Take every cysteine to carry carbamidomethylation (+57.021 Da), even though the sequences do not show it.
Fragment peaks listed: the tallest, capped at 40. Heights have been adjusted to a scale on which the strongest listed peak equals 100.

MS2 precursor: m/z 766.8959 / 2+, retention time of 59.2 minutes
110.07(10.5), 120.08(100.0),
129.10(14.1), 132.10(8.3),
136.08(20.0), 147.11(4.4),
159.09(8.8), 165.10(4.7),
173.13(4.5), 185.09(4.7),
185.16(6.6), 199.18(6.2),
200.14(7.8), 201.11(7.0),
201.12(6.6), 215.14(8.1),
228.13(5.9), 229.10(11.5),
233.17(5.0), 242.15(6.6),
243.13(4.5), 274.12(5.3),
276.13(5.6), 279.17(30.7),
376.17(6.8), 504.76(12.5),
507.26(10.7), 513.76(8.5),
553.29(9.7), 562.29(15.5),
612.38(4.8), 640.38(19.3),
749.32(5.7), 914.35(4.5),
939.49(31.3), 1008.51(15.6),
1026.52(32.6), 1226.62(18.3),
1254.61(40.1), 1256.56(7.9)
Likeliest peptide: IIRQEPSDSPMFI
Posterior probability: 0.99
Molecular formula: C68H109N17O21S; Precursor mass error: +4.4 ppm; Matched intensity: 73%; Backbone bonds with an ion: 6 of 12; Species: Homo sapiens; Measured neutral mass: 1531.777 Da
Marked peaks:
132.10,y1 +I
279.17,y2 +F
507.26,y4 +PM
640.38,b5
939.49,b8 +PSD
1026.52,b9 +S
513.76,b9++
562.29,b10++ +P
1254.61,b11 +M
1008.51,b9-H2O
504.76,b9-H2O++
553.29,b10-H2O++
199.18,a2
612.38,a5
1226.62,a11
185.09,internal PS
201.11,internal PM-CO
229.10,internal PM
376.17,internal PMF
120.08,imm F

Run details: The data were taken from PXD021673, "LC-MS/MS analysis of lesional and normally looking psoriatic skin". The sample was sourced from Homo sapiens. Enzyme used for proteolysis: trypsin. Data were collected with HCD fragmentation on Q Exactive.